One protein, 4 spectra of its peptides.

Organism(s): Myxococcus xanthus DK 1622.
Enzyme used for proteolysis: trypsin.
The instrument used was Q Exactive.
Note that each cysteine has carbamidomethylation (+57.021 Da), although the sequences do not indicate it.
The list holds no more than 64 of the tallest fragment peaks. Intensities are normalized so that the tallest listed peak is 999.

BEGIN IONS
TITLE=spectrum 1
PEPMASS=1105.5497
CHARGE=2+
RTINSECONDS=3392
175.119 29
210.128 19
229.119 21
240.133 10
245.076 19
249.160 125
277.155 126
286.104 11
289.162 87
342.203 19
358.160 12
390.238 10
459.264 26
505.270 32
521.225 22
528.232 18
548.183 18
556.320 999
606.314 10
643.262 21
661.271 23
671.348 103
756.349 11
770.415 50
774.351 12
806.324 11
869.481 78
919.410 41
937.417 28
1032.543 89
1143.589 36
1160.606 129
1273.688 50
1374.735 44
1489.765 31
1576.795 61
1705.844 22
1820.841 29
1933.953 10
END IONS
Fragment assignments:
y1 +R 175.12
y3 +GG 289.16
y5 +GI 459.26
y6 +P 556.32
y7 +D 671.35
y8 +V 770.42
y9 +V 869.48
y10 +Y 1032.54
y11 +Q 1160.61
y12 +I 1273.69
y13 +T 1374.74
y14 +D 1489.77
y15 +S 1576.80
y16 +E 1705.84
y18 +LD 1933.95
b2 +YL 277.16
b3 +L 390.24
b4 +D 505.27
b8 937.42
y11-NH3 1143.59
b8-H2O 919.41
a2 249.16
int. LD 229.12
int. DE 245.08
int. LLD 342.20
int. LDE 358.16
Putative peptide: YLLDESDTIQYVVDPGIGGR
Estimated probability: 99%

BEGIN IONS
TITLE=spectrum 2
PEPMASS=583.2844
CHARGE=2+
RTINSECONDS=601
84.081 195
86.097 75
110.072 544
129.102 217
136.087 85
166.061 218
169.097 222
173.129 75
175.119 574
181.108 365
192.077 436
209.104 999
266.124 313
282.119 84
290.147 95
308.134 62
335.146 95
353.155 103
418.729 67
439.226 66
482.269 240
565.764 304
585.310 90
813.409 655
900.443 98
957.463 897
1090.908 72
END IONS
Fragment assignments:
y1 +R 175.12
y2 +D 290.15
y7 813.41
y8 +S 900.44
y9 +G 957.46
b2 +AH 209.10
b3 +G 266.12
b4 +S 353.16
b4-H2O 335.15
a2 181.11
int. HGS 282.12
immonium L/I 86.10
immonium H 110.07
Putative peptide: AHGSPPISEDR
Estimated probability: 99%

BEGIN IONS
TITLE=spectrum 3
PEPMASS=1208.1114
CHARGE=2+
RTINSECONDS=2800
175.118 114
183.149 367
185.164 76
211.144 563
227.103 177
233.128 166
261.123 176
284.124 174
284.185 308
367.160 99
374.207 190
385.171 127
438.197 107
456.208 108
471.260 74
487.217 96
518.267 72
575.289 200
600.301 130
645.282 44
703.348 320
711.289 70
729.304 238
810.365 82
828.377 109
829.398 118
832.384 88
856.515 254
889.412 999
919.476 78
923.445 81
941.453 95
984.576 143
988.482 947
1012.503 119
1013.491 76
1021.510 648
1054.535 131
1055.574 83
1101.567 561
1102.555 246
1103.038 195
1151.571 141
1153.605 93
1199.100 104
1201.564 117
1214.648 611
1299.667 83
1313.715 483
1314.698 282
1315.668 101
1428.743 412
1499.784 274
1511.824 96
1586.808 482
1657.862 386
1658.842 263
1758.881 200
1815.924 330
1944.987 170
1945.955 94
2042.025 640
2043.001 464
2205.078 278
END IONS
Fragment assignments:
y1 +R 175.12
y5 518.27
y6 +G 575.29
y7 +Q 703.35
y8 +E 832.38
y9 +G 889.41
y10 +V 988.48
y11 +I 1101.57
y12 +L 1214.65
y13 +V 1313.72
y14 +D 1428.74
y15 +A 1499.78
y16 +S 1586.81
y17 +A 1657.86
y18 +T 1758.88
y19 +G 1815.92
y21 +PE 2042.03
y21++ 1021.51
y22 +Y 2205.08
y22++ 1103.04
y23++ +P 1151.57
b2 +LP 211.14
b3 +Y 374.21
b4 +P 471.26
b5 +E 600.30
b8 +GTA 829.40
b12 1201.56
y21-H2O++ 1012.50
a2 183.15
parent-H2O++ 1199.10
int. PE 227.10
int. PY-CO 233.13
int. PY 261.12
int. PEG 284.12
int. PEGT 385.17
int. PEGTA 456.21
int. PYPE 487.22
Putative peptide: LPYPEGTASADVLIVGEQGGTNAR
Estimated probability: 99%

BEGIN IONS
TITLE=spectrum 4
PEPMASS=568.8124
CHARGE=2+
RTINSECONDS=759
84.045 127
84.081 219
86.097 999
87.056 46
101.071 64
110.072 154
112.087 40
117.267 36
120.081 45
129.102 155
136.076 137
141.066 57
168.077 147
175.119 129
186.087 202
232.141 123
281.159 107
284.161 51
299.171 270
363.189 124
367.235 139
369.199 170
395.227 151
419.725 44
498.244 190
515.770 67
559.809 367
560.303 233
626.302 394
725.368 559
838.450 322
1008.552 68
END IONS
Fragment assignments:
y1 +R 175.12
y2 +G 232.14
y3 +H 369.20
y4 +E 498.24
y5 +Q 626.30
y6 +V 725.37
y6++ 363.19
y7 +I 838.45
y7++ 419.73
y9 +GL 1008.55
b2 +QG 186.09
b3 +L 299.17
b2-H2O 168.08
b3-H2O 281.16
b4-NH3 395.23
a1 101.07
parent-H2O++ 559.81
parent-NH3++ 560.30
immonium E-H2O 84.05
immonium L/I 86.10
immonium H 110.07
immonium R-NH3 112.09
Putative peptide: QGLIVQEHGR
Estimated probability: 99%

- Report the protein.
  Oligopeptide transporter, OPT family (MXAN_3356, Q1D720).

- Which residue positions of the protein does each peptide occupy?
  AHGSPPISEDR (2-12), QGLIVQEHGR (148-157), LPYPEGTASADVLIVGEQGGTNAR (158-181), YLLDESDTIQYVVDPGIGGR (610-629).

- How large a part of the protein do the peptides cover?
  The peptides include 65 of the 821 residues of the protein (8%).